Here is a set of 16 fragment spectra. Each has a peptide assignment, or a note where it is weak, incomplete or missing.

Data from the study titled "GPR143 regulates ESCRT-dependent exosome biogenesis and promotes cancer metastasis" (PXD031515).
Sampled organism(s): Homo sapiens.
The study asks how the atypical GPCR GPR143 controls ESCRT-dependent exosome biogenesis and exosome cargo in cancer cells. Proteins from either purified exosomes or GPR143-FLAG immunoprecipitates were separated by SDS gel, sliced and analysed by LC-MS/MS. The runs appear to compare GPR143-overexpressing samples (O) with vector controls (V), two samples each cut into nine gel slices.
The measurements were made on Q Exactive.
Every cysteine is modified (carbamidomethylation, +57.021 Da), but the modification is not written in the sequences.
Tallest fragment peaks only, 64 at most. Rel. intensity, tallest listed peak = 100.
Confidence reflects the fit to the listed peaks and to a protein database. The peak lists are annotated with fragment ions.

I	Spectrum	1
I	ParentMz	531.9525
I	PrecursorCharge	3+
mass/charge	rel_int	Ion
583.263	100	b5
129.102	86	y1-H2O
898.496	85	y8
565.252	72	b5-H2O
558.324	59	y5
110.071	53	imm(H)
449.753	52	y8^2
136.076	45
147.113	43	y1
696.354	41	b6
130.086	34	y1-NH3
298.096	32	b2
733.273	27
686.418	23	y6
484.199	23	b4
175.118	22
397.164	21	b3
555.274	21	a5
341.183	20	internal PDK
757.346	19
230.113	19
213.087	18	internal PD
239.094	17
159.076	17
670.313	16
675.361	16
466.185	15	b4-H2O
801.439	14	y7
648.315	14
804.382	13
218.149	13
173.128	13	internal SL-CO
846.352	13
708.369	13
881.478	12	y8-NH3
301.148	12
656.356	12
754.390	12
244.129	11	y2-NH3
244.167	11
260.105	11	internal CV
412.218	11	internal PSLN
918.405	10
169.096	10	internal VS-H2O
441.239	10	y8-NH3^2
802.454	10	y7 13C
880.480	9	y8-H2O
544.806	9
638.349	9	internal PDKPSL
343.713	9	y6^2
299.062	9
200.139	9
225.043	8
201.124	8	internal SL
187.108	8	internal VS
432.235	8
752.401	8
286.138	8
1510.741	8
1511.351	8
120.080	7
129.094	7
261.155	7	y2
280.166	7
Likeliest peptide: HCVSVIPDKPSLNK
Probability: 99%
Alternatives: none

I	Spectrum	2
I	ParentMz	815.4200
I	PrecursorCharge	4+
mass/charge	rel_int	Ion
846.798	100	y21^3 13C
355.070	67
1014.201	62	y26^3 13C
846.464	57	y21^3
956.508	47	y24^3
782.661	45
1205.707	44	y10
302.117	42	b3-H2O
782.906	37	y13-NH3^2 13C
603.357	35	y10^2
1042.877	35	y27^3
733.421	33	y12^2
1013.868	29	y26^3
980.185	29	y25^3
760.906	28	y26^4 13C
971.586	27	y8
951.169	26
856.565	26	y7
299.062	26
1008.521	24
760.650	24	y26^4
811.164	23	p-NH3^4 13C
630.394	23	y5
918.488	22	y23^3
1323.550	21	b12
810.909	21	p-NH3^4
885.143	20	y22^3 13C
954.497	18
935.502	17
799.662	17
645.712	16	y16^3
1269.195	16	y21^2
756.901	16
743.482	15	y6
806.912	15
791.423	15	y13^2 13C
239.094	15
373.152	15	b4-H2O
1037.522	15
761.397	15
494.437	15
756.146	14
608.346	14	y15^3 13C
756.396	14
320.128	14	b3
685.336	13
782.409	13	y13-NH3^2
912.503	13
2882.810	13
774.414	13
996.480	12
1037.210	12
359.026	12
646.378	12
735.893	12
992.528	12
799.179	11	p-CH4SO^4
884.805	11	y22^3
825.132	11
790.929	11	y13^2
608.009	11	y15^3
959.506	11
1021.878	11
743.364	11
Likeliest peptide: MSTANTDPFKDDLKIDLM[+15.9949]PHDLITQLLR picked at isotope +1
Probability: 99%
Alternatives: none

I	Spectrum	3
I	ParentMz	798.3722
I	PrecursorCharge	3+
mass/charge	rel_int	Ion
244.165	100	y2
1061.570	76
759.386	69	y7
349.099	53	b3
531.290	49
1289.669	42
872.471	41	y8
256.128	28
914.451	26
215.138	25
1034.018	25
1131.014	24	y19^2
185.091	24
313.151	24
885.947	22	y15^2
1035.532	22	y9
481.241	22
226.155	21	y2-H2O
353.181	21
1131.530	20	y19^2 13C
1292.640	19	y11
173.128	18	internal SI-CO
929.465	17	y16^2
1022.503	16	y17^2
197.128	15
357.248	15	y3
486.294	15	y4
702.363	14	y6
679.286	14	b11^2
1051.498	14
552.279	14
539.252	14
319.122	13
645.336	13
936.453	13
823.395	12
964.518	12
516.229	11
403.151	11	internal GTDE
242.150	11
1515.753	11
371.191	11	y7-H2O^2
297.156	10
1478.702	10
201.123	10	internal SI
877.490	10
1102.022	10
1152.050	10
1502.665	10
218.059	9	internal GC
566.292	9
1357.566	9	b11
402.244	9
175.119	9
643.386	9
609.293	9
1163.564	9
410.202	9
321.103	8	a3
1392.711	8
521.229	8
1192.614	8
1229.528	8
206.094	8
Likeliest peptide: MGCWSIEHVEQYLGTDELPK picked at isotope +1
Probability: 99%
Alternatives: none

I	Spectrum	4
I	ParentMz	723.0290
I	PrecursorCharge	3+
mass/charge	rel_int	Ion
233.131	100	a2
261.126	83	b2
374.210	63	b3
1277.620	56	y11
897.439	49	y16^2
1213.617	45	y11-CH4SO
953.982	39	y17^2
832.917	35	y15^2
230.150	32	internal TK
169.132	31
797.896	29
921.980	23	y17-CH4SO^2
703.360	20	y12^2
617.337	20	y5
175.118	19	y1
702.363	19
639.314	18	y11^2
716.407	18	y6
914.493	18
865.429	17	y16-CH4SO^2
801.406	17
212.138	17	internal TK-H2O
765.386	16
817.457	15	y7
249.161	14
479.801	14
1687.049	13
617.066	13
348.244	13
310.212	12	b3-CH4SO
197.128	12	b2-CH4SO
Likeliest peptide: M[+15.9949]LLEASTKPEM[+15.9949]STVINNTR
Probability: 99%
Alternatives: none

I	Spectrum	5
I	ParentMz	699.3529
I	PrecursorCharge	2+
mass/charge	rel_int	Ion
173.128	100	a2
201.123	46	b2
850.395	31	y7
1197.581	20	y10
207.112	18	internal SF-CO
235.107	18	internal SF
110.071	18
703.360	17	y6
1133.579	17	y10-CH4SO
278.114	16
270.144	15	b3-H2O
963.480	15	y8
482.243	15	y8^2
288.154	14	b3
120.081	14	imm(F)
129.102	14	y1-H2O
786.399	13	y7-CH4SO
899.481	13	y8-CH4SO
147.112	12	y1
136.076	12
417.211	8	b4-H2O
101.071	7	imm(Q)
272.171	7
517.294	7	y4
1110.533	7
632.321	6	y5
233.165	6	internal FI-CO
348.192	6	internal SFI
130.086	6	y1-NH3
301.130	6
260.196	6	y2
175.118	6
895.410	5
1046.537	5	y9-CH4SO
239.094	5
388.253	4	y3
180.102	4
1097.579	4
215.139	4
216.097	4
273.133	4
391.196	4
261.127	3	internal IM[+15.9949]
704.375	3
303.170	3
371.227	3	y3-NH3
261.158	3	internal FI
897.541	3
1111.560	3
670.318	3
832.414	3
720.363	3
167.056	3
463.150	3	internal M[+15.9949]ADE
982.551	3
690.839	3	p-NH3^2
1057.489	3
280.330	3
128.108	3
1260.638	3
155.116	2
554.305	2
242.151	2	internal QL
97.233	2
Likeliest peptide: TVSFIM[+15.9949]ADEQLK
Probability: 99%
Alternatives: none

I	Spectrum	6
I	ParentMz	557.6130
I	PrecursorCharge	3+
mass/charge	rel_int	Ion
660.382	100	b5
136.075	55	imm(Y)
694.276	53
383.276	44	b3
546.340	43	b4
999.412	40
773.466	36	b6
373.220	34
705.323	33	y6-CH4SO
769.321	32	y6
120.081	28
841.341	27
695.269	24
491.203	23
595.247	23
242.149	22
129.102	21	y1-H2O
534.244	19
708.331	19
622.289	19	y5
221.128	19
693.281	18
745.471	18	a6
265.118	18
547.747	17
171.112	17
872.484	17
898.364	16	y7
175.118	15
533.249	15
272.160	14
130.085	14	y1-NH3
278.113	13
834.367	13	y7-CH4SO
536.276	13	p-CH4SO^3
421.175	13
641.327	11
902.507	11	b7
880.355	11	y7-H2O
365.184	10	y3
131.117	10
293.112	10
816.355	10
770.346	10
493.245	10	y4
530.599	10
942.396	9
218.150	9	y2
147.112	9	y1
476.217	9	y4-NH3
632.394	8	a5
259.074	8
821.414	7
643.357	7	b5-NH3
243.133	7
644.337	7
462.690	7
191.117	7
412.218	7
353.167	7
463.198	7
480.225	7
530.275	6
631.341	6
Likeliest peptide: RLLYNLEM[+15.9949]EQM[+15.9949]AK
Probability: 99%
Alternatives: none

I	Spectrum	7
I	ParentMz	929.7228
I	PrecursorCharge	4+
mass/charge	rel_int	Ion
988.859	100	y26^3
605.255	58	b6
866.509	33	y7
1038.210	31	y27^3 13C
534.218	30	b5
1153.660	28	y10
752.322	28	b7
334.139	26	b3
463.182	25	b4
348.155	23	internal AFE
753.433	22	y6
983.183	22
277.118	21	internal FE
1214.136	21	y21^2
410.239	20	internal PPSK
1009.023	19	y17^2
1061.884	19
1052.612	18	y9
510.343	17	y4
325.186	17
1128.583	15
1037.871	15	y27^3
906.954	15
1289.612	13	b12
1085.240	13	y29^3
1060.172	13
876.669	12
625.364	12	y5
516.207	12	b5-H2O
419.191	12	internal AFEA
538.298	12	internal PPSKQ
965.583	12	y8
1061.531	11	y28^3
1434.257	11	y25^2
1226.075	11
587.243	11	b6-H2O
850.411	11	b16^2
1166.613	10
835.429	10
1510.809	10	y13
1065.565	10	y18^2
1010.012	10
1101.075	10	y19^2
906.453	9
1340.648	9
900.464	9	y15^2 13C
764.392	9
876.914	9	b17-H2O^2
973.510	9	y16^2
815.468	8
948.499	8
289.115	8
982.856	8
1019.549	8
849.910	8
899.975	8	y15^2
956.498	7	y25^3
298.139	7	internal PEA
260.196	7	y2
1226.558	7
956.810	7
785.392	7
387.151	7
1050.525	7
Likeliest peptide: DAFEAAFPPSKQPEAIAFCKDEITSVLQDHLIK
Probability: 99%
Alternatives: none

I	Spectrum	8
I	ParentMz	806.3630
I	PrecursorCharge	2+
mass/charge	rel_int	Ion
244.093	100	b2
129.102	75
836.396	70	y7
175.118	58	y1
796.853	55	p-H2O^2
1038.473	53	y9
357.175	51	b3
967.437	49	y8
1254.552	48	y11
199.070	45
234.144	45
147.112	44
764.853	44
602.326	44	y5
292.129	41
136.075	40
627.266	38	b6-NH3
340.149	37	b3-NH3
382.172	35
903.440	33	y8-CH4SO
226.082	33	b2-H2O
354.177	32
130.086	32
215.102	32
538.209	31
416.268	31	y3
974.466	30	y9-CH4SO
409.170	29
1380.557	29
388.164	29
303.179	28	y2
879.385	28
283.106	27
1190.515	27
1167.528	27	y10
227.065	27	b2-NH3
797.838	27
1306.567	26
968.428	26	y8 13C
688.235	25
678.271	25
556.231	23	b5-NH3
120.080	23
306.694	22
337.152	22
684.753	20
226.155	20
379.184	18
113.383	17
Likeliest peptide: QDLSEAMSM[+15.9949]GELQR picked at isotope +1
Probability: 98%
Alternatives: none

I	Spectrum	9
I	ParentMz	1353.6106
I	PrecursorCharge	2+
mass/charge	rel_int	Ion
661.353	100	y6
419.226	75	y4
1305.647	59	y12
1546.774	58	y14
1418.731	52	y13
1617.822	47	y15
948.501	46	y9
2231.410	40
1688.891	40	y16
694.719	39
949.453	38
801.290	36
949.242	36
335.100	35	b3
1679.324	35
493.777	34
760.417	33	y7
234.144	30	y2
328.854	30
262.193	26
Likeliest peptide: CSSYSESSEAAQLEEVTSVLEANSK picked at isotope +1
Probability: 99%
Alternatives: none

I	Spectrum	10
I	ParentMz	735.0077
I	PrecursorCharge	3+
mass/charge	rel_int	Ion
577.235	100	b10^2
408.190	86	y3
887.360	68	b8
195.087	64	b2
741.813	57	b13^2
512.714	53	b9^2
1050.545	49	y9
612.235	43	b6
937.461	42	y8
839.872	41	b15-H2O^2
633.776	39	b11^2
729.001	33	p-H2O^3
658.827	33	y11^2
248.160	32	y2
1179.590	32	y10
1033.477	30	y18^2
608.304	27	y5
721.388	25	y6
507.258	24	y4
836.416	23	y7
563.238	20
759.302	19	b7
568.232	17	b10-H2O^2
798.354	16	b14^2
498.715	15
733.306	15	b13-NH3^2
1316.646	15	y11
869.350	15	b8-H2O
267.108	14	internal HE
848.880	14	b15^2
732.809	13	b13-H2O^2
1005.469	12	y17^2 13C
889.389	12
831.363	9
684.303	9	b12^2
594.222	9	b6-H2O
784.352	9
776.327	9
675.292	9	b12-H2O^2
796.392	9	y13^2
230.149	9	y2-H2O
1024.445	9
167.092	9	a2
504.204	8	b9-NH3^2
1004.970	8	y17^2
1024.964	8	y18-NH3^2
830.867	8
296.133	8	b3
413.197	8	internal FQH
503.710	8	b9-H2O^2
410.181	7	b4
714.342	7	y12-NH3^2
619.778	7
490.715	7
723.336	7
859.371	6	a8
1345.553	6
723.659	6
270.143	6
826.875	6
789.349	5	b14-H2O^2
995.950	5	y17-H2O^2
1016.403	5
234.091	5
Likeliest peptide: HGTNSDFQHELTDITVCTK
Probability: 99%
Alternatives: none

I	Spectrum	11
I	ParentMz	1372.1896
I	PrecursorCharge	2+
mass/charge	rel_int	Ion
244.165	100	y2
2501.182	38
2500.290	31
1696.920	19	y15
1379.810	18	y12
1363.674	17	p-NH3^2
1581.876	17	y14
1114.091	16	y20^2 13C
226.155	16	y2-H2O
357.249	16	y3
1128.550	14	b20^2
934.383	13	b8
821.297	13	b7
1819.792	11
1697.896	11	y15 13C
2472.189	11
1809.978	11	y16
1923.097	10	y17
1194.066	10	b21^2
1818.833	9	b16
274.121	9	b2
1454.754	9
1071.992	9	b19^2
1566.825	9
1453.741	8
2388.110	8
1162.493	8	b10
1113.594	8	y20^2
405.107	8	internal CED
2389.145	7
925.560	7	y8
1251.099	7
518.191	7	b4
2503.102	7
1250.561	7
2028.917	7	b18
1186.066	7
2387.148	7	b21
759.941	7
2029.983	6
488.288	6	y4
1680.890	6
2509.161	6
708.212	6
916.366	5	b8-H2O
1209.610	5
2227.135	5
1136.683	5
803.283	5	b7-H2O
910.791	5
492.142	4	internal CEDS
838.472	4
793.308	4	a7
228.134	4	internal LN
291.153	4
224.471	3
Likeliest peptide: ICEDSSELLDSDALNRPLNIMIPK
Probability: 99%
Alternatives: none

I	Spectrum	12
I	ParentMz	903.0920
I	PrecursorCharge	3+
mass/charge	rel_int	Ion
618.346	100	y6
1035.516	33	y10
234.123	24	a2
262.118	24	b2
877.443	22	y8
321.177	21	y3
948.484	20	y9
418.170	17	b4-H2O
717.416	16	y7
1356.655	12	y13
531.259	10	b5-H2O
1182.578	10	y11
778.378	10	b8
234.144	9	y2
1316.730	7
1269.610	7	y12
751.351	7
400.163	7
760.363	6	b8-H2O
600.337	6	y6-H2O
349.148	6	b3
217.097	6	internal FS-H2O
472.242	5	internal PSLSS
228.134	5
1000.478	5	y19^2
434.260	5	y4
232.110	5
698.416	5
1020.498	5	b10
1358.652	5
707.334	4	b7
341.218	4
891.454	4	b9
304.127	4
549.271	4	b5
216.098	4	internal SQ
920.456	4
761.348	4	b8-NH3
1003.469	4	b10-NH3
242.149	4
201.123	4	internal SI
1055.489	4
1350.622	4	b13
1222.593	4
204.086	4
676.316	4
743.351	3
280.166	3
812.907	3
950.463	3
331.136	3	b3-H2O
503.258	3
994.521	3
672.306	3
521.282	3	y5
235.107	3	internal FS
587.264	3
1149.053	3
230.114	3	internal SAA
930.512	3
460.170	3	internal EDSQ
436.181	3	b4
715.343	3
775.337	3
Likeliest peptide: NFSSISAALEDSQSSFSACVPSLSSK picked at isotope +1
Probability: 99%
Alternatives: none

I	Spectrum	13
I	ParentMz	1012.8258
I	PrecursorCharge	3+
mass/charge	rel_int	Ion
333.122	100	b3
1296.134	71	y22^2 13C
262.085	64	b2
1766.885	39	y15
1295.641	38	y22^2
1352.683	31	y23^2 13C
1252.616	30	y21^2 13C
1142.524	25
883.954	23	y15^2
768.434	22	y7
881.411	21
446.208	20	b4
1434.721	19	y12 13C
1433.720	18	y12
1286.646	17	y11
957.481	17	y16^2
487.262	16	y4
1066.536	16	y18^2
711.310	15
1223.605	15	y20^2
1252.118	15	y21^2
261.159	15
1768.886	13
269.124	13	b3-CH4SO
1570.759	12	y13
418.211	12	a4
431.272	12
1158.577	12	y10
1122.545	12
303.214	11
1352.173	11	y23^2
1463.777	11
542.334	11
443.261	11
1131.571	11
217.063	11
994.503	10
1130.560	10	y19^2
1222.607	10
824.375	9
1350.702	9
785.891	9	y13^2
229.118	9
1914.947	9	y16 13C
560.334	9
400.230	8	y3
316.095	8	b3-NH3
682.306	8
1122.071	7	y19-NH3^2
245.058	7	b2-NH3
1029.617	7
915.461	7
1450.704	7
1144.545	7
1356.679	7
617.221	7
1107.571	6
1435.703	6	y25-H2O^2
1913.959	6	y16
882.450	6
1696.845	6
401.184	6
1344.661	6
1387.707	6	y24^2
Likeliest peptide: M[+15.9949]NAISGWQAFFPVHFQEFNPALSPQR picked at isotope +1
Probability: 99%
Alternatives: none

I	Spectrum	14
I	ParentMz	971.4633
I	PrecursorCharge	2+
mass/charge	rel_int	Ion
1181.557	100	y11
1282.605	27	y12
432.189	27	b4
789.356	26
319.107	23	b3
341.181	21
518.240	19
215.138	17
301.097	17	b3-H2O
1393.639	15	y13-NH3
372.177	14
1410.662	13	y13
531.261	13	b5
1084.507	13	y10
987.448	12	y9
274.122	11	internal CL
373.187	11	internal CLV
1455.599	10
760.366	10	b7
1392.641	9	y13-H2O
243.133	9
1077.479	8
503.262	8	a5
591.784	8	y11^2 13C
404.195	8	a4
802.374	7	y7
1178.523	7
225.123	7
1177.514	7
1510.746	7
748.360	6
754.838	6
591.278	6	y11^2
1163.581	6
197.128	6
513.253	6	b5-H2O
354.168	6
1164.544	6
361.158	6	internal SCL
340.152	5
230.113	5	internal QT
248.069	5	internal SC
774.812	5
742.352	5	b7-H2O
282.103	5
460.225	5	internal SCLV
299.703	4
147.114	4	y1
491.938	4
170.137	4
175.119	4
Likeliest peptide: ASCLVQTPPGQYSGNSFK picked at isotope +1
Probability: 99%
Alternatives: none

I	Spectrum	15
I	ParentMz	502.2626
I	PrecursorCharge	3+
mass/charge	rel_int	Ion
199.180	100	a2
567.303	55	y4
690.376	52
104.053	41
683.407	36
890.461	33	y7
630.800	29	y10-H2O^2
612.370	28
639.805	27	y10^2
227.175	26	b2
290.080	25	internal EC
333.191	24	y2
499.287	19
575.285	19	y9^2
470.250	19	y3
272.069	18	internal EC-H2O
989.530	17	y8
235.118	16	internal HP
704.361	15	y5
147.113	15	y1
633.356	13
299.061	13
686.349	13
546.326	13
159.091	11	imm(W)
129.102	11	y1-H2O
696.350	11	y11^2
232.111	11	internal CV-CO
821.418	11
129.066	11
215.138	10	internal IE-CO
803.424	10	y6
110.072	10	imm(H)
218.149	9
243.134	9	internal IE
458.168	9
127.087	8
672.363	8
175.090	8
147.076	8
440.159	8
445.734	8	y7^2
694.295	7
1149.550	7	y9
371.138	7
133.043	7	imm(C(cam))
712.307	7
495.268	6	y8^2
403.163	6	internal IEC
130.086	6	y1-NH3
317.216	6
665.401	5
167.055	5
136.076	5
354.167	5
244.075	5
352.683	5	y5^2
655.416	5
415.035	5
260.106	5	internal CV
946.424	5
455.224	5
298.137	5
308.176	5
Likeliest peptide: IIECVSVHPHWK
Probability: 99%
Alternatives: none

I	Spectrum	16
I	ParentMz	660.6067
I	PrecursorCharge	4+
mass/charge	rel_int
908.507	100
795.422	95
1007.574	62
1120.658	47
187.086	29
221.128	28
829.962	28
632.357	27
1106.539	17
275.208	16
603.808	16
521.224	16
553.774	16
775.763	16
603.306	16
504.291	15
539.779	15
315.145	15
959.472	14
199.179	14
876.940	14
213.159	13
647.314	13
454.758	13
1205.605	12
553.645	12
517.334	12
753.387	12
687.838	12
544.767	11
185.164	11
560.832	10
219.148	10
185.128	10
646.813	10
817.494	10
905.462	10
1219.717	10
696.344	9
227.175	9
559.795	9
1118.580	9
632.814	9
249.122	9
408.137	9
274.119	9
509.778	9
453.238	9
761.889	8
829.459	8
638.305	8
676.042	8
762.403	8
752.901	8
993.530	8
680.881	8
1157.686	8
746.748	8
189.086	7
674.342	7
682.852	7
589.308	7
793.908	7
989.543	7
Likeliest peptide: unknown